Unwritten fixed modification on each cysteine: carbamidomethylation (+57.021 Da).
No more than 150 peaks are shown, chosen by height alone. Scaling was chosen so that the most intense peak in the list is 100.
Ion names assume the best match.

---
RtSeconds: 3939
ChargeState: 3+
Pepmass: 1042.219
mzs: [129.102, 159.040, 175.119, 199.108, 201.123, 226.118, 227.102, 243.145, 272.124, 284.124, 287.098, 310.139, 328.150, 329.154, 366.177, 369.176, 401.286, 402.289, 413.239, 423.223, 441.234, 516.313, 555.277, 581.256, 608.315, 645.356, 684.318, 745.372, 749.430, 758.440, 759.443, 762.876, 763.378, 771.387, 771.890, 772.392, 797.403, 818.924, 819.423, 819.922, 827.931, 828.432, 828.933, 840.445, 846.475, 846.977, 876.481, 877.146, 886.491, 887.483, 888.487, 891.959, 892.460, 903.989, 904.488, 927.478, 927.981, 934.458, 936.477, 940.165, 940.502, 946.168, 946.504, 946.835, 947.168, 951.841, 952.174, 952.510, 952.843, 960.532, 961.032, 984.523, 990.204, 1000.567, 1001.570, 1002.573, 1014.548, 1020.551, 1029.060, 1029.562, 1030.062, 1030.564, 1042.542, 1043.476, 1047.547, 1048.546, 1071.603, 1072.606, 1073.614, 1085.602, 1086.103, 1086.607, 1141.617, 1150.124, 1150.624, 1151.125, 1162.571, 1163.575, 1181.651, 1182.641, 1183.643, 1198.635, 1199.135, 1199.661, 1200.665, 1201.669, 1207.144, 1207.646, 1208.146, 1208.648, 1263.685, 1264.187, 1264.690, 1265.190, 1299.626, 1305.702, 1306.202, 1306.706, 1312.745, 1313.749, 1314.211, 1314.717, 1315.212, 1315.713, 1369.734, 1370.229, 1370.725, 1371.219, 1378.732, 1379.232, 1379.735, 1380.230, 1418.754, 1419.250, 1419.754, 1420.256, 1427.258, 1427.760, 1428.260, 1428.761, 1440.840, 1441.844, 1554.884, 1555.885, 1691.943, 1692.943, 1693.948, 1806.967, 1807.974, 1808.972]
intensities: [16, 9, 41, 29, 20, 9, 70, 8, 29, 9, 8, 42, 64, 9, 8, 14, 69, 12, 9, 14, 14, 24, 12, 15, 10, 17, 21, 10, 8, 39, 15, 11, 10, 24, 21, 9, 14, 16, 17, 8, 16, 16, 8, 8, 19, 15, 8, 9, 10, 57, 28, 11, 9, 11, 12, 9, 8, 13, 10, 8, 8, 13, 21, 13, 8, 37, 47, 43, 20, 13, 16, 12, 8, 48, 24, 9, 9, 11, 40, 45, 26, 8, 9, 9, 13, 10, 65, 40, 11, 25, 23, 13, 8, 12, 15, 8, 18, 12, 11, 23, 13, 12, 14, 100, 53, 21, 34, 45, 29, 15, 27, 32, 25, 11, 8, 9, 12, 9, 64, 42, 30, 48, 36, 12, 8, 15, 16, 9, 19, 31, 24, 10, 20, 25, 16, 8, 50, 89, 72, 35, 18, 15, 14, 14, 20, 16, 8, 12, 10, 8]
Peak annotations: [(159.040, "b1"), (175.119, "y1"), (199.108, "int(PE-28)"), (227.102, "int(PE)"), (243.145, "int(NK)"), (272.124, "b2"), (310.139, "int(PET-18)"), (328.150, "int(PET)"), (329.154, "int(PET) 13C"), (366.177, "int(HLD)"), (369.176, "b3"), (401.286, "y3"), (402.289, "y3 13C"), (441.234, "int(LPET)"), (516.313, "y4"), (555.277, "int(PETLN)"), (581.256, "b5-18"), (645.356, "y5"), (684.318, "int(PETLNE)"), (758.440, "y6"), (759.443, "y6 13C"), (846.475, "y14(2+)"), (846.977, "y14(2+) 13C"), (887.483, "y7"), (888.487, "y7 13C"), (903.989, "y15(2+)"), (904.488, "y15(2+) 13C"), (951.841, "y24(3+)"), (952.174, "y24(3+) 13C"), (952.510, "y24(3+) 13C2"), (952.843, "y24(3+) 13C3"), (960.532, "y16(2+)"), (961.032, "y16(2+) 13C"), (1000.567, "y8"), (1001.570, "y8 13C"), (1002.573, "y8 13C2"), (1020.551, "y17-17(2+)"), (1029.060, "y17(2+)"), (1029.562, "y17(2+) 13C"), (1030.062, "y17(2+) 13C2"), (1030.564, "y17(2+) 13C3"), (1071.603, "y9"), (1072.606, "y9 13C"), (1073.614, "y9 13C2"), (1085.602, "y18(2+)"), (1086.103, "y18(2+) 13C"), (1086.607, "y18(2+) 13C2"), (1150.124, "y19(2+)"), (1150.624, "y19(2+) 13C"), (1151.125, "y19(2+) 13C2"), (1181.651, "y10-18"), (1182.641, "y10-17"), (1183.643, "y10-17 13C"), (1198.635, "y20-17(2+)"), (1199.135, "y20-17(2+) 13C"), (1199.661, "y10"), (1200.665, "y10 13C"), (1201.669, "y10 13C2"), (1207.144, "y20(2+)"), (1207.646, "y20(2+) 13C"), (1208.146, "y20(2+) 13C2"), (1208.648, "y20(2+) 13C3"), (1263.685, "y21(2+)"), (1264.187, "y21(2+) 13C"), (1264.690, "y21(2+) 13C2"), (1265.190, "y21(2+) 13C3"), (1305.702, "y22-17(2+)"), (1306.202, "y22-17(2+) 13C"), (1306.706, "y22-17(2+) 13C2"), (1312.745, "y11"), (1313.749, "y11 13C"), (1314.211, "y22(2+)"), (1314.717, "y22(2+) 13C"), (1315.212, "y22(2+) 13C2"), (1315.713, "y22(2+) 13C3"), (1369.734, "y23-18(2+)"), (1370.229, "y23-18(2+) 13C"), (1370.725, "y23-18(2+) 13C2"), (1371.219, "y23-18(2+) 13C3"), (1378.732, "y23(2+)"), (1379.232, "y23(2+) 13C"), (1379.735, "y23(2+) 13C2"), (1380.230, "y23(2+) 13C3"), (1418.754, "y24-17(2+)"), (1419.250, "y24-17(2+) 13C"), (1419.754, "y24-17(2+) 13C2"), (1420.256, "y24-17(2+) 13C3"), (1427.258, "y24(2+)"), (1427.760, "y24(2+) 13C"), (1428.260, "y24(2+) 13C2"), (1428.761, "y24(2+) 13C3"), (1440.840, "y12"), (1441.844, "y12 13C"), (1554.884, "y13"), (1555.885, "y13 13C"), (1691.943, "y14"), (1692.943, "y14 13C"), (1693.948, "y14 13C2"), (1806.967, "y15"), (1807.974, "y15 13C"), (1808.972, "y15 13C2")]
Ranked matches:
#1 [Carbamyl]-DLPETLNELHLDHNKIQAIELEDLLR [very strong]
Theoretical neutral mass: 3123.6200 Da
Intensity explained: 82%
Residues the ladder does not order: none

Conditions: The material is from Homo sapiens. Sample conditions: clinical group: histologically normal; time: fetal; material: testis; extract: basic reversed-phase peptide fractionation; method: basic reversed-phase fractionation, LTQ Orbitrap Elite; fraction: 29. Proteins were digested with trypsin. Fragmentation technique: HCD.